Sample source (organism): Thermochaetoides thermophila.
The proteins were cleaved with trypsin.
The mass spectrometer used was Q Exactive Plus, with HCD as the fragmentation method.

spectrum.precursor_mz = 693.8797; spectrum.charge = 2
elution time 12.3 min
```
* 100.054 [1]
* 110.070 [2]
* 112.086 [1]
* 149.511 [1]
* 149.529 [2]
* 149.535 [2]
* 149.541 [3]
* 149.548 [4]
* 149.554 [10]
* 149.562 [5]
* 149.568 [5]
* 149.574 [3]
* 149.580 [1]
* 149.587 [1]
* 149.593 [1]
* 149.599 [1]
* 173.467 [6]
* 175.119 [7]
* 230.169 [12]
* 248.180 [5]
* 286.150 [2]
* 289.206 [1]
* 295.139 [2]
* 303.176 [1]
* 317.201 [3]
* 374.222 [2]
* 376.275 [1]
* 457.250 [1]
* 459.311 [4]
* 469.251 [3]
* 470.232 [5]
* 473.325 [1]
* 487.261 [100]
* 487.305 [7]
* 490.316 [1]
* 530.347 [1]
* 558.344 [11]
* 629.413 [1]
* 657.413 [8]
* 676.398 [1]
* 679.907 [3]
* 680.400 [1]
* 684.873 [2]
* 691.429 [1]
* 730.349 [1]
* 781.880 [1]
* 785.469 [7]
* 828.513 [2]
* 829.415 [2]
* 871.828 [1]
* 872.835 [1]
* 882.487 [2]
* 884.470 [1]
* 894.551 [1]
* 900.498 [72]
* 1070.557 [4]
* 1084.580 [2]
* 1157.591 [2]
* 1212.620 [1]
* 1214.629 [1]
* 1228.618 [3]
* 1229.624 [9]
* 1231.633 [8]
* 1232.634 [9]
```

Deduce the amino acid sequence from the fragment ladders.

Precursor at m/z 693.8797 and 2+, hence neutral mass 1385.745 Da.

y ladder as read from the C-terminus, with water plus a proton (19.018) as the base:
y1 175.119: +156.101 = R
y2 303.176: +128.057 = Q
y4 487.261: +184.085 = perhaps P + S (order unknown)
y6 730.349: +243.088 = perhaps D + Q, or E + N, or G + W (order unknown)
y7 829.415: +99.066 = V
y 1070.557: +241.142 = perhaps L/I + Q (order unknown)
End of the y ladder to MH+: 316.20 = S with the terminal +229.16

b ions read from the N-terminal end; the starting point is a proton (1.007):
b1 317.201: +316.194 = S with the terminal +229.16
b2 374.222: +57.021 = G
b3 487.305: +113.083 = L/I
b4 558.344: +71.039 = A
b5 657.413: +99.069 = V
b6 785.469: +128.056 = Q
b7 900.498: +115.029 = D
b9 1084.580: +184.082 = perhaps P + S (order unknown)
Whole peptide (MH+, less water) minus the last b ion: 284.16 = perhaps Q + R (order unknown)

That gives (tmt)-SGLAVQD<184.082>QR; these steps do not settle the rest. Each L may be isoleucine.

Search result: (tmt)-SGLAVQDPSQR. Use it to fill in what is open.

- PS: calculated 184.085, observed 184.082
Its calculated mass is 1385.747 Da, and the precursor gives 1385.745.

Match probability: 0.99
Fragment ions: 112.086: immonium R-NH3; 175.119: y1; 230.169: whole tag; 286.150: y2-NH3; 289.206: a1; 303.176: y2; 317.201: b1; 374.222: b2; 459.311: a3; 469.251: y4-H2O; 470.232: y4-NH3; 487.261: y4; 487.305: b3; 530.347: a4; 558.344: b4; 629.413: a5; 657.413: b5; 684.873: precursor-H2O++; 730.349: y6; 785.469: b6; 829.415: y7; 882.487: b7-H2O; 900.498: b7; 1070.557: y10; 1084.580: b9